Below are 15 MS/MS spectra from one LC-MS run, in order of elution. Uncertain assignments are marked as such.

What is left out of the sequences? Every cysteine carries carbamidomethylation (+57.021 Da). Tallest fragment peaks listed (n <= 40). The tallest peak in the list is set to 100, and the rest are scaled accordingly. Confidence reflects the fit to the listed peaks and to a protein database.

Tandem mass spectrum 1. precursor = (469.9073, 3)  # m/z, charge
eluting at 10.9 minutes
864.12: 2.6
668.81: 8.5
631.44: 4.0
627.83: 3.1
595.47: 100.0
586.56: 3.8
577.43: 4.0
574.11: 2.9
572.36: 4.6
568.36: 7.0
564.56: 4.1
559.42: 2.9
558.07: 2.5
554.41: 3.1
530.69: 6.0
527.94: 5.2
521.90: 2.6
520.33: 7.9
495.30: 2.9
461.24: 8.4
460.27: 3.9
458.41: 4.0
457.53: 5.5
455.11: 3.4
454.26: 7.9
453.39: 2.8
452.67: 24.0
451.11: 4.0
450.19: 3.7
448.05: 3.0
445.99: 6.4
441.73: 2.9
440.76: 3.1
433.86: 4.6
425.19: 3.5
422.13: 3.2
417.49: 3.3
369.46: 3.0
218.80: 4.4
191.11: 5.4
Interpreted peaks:
595.47: y12++
668.81: y13++
191.11: a2
631.44: b13++
453.39: y9++
Putative peptide: AFGKVM[Oxidation]GQGQGPSK
How sure: 75%

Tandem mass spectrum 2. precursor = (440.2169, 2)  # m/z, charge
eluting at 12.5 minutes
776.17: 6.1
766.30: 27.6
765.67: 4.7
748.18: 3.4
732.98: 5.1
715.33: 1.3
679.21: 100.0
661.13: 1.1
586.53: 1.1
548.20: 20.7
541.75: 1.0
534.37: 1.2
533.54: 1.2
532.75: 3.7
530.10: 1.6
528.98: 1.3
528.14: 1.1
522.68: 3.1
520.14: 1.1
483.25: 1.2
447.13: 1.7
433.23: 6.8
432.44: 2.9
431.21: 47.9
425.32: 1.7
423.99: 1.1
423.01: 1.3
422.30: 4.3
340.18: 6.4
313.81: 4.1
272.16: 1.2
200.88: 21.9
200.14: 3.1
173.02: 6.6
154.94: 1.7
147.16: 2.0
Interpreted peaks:
679.21: y6
431.21: parent-H2O++
766.30: y7
200.88: b2
548.20: y5
433.23: y4
173.02: a2
340.18: y6++
748.18: y7-H2O
147.16: y1
447.13: b4
Putative peptide: LSMDSAQK
How sure: 99%
Modifications: none
Explained intensity: 81%
Bonds covered: 5 of 7
Protein match: PTS system mannose-specific EIIAB component (C8U37_10881, A0A2T5IL11)
Residues whose order the peaks leave open: S5-Q7

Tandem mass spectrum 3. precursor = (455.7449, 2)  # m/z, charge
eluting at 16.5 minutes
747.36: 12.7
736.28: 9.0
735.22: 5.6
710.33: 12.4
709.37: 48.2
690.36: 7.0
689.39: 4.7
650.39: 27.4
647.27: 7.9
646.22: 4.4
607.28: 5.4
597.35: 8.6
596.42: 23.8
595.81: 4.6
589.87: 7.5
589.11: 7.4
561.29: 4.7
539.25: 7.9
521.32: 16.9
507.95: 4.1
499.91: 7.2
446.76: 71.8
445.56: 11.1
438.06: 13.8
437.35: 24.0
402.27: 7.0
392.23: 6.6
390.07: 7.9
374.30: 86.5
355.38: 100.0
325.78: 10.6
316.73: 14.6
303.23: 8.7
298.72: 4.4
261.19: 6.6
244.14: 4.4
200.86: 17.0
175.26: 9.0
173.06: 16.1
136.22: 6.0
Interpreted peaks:
374.30: y3
446.76: parent-H2O++
650.39: y5
521.32: y4
316.73: y5-H2O++
747.36: y6
325.78: y5++
736.28: b6
175.26: y1
303.23: y2
390.07: b3
Putative peptide: YPEFAKR
How sure: 99%
Modifications: none
Explained intensity: 41%
Bonds covered: 6 of 6
Protein match: ATP-dependent 6-phosphofructokinase (pfkA, A0A2T5ILH8)
Residues whose order the peaks leave open: none

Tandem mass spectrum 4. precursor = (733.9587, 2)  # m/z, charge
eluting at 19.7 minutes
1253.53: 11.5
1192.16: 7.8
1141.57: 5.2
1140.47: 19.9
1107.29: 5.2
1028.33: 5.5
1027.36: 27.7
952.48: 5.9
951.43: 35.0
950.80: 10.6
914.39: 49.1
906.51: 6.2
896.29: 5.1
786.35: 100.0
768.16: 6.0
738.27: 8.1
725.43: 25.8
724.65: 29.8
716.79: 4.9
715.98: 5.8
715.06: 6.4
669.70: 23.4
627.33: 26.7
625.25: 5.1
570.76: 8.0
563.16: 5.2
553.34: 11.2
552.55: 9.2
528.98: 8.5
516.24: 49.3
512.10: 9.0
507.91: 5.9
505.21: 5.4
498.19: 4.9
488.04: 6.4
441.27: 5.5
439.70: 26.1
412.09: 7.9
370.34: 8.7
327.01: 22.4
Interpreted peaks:
786.35: y8
516.24: y5
914.39: y9
951.43: b9
724.65: parent-H2O++
1027.36: y10
627.33: y12++
327.01: b3
1140.47: y11
1253.53: y12
553.34: b5
738.27: b7
570.76: y11++
412.09: a4
768.16: y8-H2O
952.48: b9 iso1
1028.33: y10 iso1
505.21: y10-H2O++
1141.57: y11 iso1
896.29: y9-H2O
498.19: y5-H2O
Putative peptide: NVILIKGNVPGSKK
How sure: 99%
Modifications: none
Explained intensity: 71%
Bonds covered: 7 of 13
Protein match: Large ribosomal subunit protein uL3 (rplC, A0A2T5IPA3)
Residues whose order the peaks leave open: N1-V2, N8-V9, P10-K14

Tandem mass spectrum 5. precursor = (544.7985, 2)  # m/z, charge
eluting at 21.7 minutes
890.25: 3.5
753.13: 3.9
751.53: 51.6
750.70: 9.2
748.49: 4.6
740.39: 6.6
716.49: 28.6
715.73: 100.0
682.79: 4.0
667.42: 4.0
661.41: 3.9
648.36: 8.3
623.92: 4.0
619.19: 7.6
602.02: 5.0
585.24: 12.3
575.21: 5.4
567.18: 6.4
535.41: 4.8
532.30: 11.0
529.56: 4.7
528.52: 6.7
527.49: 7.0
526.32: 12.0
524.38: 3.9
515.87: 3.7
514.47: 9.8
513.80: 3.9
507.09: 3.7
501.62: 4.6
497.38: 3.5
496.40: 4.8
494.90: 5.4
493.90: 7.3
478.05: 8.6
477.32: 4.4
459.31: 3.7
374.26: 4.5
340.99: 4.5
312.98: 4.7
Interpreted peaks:
585.24: y6
514.47: y5
575.21: b6
748.49: y7
Putative peptide: IGGLYAPGQGR
How sure: 90%
Modifications: none
Explained intensity: 8%
Bonds covered: 3 of 10
Protein match: Calcineurin-like phosphoesterase domain-containing protein (C8U37_11042, A0A2T5IJX7)
Residues whose order the peaks leave open: I1-L4, P7-R11

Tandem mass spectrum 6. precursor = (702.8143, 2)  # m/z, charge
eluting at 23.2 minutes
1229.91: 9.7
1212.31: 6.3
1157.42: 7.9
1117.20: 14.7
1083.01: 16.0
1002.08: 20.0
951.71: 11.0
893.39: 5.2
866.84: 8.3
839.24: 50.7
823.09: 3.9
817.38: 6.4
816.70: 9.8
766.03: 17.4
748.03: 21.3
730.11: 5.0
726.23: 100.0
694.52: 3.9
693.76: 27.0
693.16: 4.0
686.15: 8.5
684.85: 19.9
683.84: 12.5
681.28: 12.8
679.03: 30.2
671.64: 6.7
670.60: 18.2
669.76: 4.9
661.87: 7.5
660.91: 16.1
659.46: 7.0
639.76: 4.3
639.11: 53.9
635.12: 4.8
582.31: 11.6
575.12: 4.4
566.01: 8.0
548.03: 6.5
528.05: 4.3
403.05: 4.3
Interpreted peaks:
726.23: y6
639.11: y5
839.24: y7
679.03: b6
693.76: parent-H2O++
748.03: b7-H2O
1002.08: y8
766.03: b7
660.91: b6-H2O
1083.01: b10
1117.20: y9
582.31: y4
566.01: b5
661.87: b6-H2O iso1
548.03: b5-H2O
1212.31: b11-H2O
403.05: b4
823.09: b8
Putative peptide: GTEDYISGM[Oxidation]IM[Oxidation]R
How sure: 99%
Modifications: oxidation on M9 and oxidation on M11
Explained intensity: 70%
Bonds covered: 7 of 11
Protein match: Protein translocase subunit SecY (secY, A0A2T5IP83)
Residues whose order the peaks leave open: G1-E3, M9-I10, M11-R12

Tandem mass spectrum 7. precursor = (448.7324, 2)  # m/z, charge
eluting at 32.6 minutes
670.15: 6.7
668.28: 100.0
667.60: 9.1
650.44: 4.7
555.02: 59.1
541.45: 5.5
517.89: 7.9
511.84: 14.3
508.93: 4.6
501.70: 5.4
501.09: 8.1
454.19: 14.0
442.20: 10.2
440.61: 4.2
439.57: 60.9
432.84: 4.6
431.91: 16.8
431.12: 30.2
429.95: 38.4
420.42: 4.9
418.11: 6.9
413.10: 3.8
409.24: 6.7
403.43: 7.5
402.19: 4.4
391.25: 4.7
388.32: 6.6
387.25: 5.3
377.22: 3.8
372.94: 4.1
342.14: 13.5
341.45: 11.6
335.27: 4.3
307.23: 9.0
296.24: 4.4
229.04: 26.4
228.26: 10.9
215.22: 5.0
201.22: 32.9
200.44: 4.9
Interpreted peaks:
668.28: y5
439.57: parent-H2O++
555.02: y4
201.22: a2
229.04: b2
454.19: y3
342.14: b3
307.23: y2
391.25: y6++
Putative peptide: DLLTFCK
How sure: 99%
Modifications: only the fixed ones
Explained intensity: 55%
Bonds covered: 5 of 6
Protein match: Diketogulonate reductase-like aldo/keto reductase (C8U37_103127, A0A2T5IPI7)
Residues whose order the peaks leave open: C6-K7

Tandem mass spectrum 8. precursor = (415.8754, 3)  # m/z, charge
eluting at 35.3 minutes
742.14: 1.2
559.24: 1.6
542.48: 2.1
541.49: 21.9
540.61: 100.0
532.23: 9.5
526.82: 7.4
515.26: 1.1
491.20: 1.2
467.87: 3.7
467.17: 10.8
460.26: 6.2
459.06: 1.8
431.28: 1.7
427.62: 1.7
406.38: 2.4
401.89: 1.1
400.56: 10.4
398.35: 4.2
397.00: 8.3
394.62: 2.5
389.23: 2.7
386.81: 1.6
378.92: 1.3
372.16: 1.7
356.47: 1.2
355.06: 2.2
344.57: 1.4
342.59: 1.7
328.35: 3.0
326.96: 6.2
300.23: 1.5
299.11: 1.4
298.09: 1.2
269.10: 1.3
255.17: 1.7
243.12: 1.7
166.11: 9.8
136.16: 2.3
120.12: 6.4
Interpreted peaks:
540.61: b8++
467.17: b7++
400.56: b6-H2O++
166.11: y1
532.23: b8-NH3++ or b8-H2O++
120.12: imm. F
460.26: y7++
326.96: b2
Putative peptide: YYVHRVDFF
How sure: 99%
Modifications: none
Explained intensity: 63%
Bonds covered: 3 of 8
Protein match: Galactose mutarotase-like enzyme (C8U37_10823, A0A2T5IKV4)
Residues whose order the peaks leave open: V3-D7

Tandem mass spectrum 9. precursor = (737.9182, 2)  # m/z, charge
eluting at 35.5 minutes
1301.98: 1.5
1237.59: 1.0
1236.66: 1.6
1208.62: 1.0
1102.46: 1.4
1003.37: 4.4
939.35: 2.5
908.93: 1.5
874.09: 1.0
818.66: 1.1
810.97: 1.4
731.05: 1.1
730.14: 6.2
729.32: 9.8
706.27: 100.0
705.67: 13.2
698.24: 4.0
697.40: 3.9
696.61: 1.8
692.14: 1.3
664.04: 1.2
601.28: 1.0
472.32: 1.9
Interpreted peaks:
1003.37: b8
697.40: y6-NH3
1102.46: b9
601.28: y5
Putative peptide: RVNM[Oxidation]FPLEVVVR
How sure: 90%
Modifications: oxidation on M4
Explained intensity: 7%
Bonds covered: 3 of 11
Protein match: Phosphoribosylaminoimidazole-succinocarboxamide synthase (purC, A0A2T5IIL1)
Residues whose order the peaks leave open: R1-L7, V10-R12

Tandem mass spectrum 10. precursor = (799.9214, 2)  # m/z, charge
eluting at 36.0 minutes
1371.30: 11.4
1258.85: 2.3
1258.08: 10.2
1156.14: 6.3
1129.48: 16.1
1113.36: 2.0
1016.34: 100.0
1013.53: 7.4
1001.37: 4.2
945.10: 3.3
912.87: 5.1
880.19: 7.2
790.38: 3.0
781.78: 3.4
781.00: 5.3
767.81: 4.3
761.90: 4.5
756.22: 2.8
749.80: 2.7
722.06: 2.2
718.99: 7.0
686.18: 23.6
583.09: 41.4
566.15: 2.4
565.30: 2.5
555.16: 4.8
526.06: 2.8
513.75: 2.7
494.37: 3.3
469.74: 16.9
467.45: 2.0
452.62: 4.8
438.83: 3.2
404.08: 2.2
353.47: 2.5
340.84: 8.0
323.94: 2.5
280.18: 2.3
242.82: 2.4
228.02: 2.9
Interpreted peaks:
1016.34: y9
583.09: b5
686.18: y12++
1129.48: y10
1371.30: y12
340.84: b3
880.19: b8
718.99: y6
555.16: a5
228.02: b2
323.94: b3-NH3
404.08: y3
Putative peptide: NIIEIPLSDAEQEK
How sure: 90%
Modifications: none
Explained intensity: 66%
Bonds covered: 6 of 13
Protein match: L-lactate dehydrogenase (ldh, A0A2T5IPC0)
Residues whose order the peaks leave open: N1-I2, P6-S8, D9-E11, Q12-K14

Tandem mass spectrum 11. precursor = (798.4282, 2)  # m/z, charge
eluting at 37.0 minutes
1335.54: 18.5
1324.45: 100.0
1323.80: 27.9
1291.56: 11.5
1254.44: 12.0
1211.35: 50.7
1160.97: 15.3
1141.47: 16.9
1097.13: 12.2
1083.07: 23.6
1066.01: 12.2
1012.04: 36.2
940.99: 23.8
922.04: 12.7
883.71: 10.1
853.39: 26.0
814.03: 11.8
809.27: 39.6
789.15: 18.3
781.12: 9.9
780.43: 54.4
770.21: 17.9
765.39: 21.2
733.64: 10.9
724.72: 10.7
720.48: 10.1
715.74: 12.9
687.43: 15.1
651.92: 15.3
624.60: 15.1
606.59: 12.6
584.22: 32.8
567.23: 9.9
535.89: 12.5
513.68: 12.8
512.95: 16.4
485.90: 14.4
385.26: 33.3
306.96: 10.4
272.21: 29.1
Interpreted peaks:
1324.45: b12
1211.35: b11
809.27: b7-NH3
385.26: y3
584.22: y5 or b5
272.21: y2
789.15: parent-H2O++
770.21: y7
1141.47: y10
512.95: y4
1254.44: y11
567.23: b5-NH3 or y5-NH3
Putative peptide: NLNIEELDAAQLPR
How sure: 99%
Modifications: none
Explained intensity: 44%
Bonds covered: 6 of 13
Protein match: Lipoprotein (C8U37_11718, A0A2T5IF33)
Residues whose order the peaks leave open: N1-N3, E5-L7, D8-A10, P13-R14

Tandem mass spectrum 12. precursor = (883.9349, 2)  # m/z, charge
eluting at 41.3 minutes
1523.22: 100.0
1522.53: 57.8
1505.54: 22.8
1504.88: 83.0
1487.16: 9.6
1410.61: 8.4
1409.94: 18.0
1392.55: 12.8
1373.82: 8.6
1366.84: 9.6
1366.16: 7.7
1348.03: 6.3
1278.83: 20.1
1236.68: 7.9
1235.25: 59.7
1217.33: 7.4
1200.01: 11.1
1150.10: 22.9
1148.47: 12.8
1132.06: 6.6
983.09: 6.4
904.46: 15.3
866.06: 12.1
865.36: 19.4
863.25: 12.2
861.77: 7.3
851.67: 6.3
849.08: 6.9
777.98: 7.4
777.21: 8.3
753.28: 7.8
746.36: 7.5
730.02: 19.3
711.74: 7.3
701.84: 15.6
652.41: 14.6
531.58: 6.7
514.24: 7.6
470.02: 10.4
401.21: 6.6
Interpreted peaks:
1235.25: y11
1505.54: b14-H2O
730.02: b7-H2O
904.46: y8
1148.47: y10
1392.55: b13-H2O
863.25: b8
470.02: y4
1366.84: y12
1410.61: b13
514.24: b5-H2O
746.36: y6
1217.33: y11-H2O
401.21: b4
Putative peptide: SIEAMSEDGTFELLPK
How sure: 99%
Modifications: none
Explained intensity: 30%
Bonds covered: 7 of 15
Protein match: Small ribosomal subunit protein uS2 (rpsB, A0A2T5IKB4)
Residues whose order the peaks leave open: S1-A4, E7-D8, G9-T10, F11-E12, L14-K16

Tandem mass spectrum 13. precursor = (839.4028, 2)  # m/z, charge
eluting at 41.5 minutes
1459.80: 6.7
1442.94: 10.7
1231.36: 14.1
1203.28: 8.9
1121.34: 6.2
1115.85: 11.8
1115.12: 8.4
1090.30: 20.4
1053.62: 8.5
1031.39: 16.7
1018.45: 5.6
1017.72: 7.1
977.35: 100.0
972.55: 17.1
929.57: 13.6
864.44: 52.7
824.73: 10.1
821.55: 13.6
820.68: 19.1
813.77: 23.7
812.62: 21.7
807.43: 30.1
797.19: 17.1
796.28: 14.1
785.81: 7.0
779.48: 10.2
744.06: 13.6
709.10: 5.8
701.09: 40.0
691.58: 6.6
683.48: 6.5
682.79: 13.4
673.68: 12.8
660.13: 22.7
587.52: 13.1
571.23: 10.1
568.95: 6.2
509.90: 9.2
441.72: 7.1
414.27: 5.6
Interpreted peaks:
977.35: y9
864.44: y8
701.09: b6
807.43: y7
660.13: y6
1090.30: y10
797.19: b7-NH3
796.28: b7-H2O
441.72: b4-NH3
1018.45: b9
Putative peptide: DDNNEIIGFDVDLAK
How sure: 90%
Modifications: none
Explained intensity: 48%
Bonds covered: 5 of 14
Protein match: Amino acid ABC transporter substrate-binding protein (PAAT family) (C8U37_101158, A0A2T5IR90)
Residues whose order the peaks leave open: D1-E5, D10-K15

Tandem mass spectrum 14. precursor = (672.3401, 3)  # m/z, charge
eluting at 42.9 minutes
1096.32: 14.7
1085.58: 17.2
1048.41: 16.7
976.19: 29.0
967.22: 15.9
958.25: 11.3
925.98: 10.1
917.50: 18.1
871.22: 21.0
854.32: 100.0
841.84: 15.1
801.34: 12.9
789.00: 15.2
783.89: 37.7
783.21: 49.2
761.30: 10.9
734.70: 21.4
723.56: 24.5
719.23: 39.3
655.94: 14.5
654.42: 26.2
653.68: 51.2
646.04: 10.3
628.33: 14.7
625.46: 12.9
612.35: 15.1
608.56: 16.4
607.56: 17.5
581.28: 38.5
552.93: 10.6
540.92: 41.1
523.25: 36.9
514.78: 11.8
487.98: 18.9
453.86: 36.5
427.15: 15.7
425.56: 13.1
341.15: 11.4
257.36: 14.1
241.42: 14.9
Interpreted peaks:
854.32: y7
653.68: y16+++
783.21: y6
540.92: y9++
581.28: b10++
723.56: b13++
1048.41: b9
841.84: y14++
925.98: b16-H2O++
Putative peptide: GKM[Oxidation]PQDM[Oxidation]DLIAVNYLFK
How sure: 90%
Modifications: oxidation on M3 and oxidation on M7
Explained intensity: 38%
Bonds covered: 7 of 16
Protein match: L-ascorbate 6-phosphate lactonase (C8U37_11529, A0A2T5IGN2)
Residues whose order the peaks leave open: K2-M3, P4-D8, V12-N13, Y14-K17

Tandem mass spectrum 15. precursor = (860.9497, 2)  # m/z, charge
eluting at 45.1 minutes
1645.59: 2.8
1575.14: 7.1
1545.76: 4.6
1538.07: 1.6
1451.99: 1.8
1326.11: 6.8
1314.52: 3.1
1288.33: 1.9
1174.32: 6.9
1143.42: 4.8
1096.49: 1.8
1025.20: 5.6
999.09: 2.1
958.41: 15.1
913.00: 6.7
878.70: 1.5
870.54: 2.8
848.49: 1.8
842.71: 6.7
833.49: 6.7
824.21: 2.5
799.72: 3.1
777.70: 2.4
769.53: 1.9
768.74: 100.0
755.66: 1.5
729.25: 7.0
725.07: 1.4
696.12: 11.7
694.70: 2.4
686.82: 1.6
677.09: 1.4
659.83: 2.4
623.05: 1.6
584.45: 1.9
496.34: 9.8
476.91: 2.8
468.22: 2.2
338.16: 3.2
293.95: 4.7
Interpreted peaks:
768.74: y14++
696.12: y6 or b7
496.34: b5
1314.52: b13
468.22: a5
Putative peptide: AIPITEADDVGTMFLK
How sure: 90%
Modifications: none
Explained intensity: 49%
Bonds covered: 3 of 15
Protein match: Methionyl-tRNA formyltransferase (fmt, A0A2T5IRG2)
Residues whose order the peaks leave open: A1-I2, P3-T5, E6-M13, F14-K16

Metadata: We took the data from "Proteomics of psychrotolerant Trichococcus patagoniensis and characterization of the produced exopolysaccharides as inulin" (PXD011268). Source organism: Trichococcus patagoniensis. The study examines cold adaptation in the psychrotolerant bacterium Trichococcus patagoniensis, which grows best at 30 °C but can grow below 0 °C and produces exopolysaccharide in the cold. Proteomes of cells grown at 0 °C and 30 °C were compared in quadruplicate cultures. Each sample was split into 4 gel slices, and the exopolysaccharide was characterised. Recorded for this sample: strain: DSM 18806T; material: cells; treatment: growth at 30 °C; extract: French press lysate, in-gel tryptic digest; fraction: gel slice c. The digest was prepared with trypsin. Tandem mass spectra were obtained on LTQ Orbitrap by means of CID fragmentation. MS2 resolution: low (0.5 m/z tolerance).